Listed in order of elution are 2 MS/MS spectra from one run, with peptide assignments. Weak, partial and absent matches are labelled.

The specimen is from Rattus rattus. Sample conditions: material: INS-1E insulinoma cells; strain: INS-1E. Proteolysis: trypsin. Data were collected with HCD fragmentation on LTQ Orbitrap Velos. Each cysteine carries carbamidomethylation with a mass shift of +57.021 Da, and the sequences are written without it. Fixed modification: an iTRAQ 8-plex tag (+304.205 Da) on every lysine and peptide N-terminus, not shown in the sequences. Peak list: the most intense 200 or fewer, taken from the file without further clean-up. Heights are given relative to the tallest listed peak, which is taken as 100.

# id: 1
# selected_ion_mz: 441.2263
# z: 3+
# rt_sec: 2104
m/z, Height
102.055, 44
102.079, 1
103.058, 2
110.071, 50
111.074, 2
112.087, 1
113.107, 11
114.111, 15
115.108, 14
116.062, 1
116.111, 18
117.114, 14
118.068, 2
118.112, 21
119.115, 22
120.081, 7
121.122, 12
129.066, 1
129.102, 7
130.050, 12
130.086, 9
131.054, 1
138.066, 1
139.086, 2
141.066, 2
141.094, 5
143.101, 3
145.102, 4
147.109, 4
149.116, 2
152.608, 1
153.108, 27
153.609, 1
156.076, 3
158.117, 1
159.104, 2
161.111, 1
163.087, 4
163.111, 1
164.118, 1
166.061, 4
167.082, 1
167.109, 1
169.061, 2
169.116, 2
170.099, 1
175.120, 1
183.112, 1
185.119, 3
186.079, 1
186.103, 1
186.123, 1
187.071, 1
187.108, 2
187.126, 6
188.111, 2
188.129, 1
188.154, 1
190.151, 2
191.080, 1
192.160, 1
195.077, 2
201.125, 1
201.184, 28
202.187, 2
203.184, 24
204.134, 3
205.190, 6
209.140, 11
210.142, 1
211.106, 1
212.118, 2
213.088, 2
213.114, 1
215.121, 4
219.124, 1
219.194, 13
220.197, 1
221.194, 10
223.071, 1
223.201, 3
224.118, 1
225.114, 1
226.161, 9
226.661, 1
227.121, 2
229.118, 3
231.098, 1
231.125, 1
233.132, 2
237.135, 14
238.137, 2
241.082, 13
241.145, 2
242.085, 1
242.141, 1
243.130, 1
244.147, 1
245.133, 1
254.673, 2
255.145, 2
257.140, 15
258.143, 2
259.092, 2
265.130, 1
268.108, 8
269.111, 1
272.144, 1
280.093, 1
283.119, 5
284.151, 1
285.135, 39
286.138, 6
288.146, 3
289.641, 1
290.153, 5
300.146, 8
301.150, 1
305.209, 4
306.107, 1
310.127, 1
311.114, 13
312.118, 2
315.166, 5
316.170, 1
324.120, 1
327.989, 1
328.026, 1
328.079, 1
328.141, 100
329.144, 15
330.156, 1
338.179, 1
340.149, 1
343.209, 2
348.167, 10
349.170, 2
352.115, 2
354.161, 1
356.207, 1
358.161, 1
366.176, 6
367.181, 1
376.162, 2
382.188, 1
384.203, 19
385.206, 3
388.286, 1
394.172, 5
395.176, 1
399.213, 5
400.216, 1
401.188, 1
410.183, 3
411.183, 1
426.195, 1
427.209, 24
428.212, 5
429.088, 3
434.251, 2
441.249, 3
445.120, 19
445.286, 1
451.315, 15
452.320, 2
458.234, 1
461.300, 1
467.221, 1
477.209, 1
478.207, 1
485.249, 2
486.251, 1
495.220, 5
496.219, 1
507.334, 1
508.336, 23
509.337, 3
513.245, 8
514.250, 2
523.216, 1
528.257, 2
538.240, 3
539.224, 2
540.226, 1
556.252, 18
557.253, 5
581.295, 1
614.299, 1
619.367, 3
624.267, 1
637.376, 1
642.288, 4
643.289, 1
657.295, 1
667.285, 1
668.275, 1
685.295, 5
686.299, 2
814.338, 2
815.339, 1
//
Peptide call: no reliable match

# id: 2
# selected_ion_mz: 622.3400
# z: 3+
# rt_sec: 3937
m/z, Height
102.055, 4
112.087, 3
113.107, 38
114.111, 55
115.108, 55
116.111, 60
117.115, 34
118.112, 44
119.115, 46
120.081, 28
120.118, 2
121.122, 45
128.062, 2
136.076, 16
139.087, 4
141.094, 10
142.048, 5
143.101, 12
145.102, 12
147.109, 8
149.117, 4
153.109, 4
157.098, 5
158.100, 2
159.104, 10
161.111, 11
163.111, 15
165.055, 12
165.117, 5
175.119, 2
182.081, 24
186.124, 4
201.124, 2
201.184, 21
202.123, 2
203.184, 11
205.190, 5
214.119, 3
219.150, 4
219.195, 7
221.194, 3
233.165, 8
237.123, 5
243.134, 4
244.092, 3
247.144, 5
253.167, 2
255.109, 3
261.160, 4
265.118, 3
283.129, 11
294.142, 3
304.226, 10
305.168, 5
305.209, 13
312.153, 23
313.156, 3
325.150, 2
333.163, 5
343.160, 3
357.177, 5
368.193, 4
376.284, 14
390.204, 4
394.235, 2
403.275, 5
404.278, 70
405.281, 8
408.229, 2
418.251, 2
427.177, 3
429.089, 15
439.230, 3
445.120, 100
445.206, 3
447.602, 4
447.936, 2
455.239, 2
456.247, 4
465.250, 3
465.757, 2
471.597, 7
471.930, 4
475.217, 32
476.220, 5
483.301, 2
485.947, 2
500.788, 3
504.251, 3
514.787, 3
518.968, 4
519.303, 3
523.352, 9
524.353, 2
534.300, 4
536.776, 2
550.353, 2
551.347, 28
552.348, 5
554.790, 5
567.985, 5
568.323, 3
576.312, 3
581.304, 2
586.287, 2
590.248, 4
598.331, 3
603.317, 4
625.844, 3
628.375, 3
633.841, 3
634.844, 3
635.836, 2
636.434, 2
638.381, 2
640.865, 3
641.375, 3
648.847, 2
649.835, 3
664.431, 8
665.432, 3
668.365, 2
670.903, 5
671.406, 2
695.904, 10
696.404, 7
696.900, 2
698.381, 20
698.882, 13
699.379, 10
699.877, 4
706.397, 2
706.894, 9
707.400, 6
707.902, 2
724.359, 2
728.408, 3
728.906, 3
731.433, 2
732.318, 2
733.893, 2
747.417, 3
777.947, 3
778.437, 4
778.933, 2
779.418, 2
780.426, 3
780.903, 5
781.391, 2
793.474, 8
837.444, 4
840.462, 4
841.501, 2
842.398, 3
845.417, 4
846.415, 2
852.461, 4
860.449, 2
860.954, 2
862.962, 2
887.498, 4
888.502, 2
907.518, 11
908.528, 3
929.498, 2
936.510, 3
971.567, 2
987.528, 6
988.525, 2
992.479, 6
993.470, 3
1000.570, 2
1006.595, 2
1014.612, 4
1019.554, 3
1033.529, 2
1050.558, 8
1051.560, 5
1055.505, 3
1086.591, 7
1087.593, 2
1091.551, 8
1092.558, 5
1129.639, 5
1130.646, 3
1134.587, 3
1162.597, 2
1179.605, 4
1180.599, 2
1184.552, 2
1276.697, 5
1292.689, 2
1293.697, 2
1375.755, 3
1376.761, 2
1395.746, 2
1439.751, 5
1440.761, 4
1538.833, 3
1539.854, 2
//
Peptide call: no peptide assigned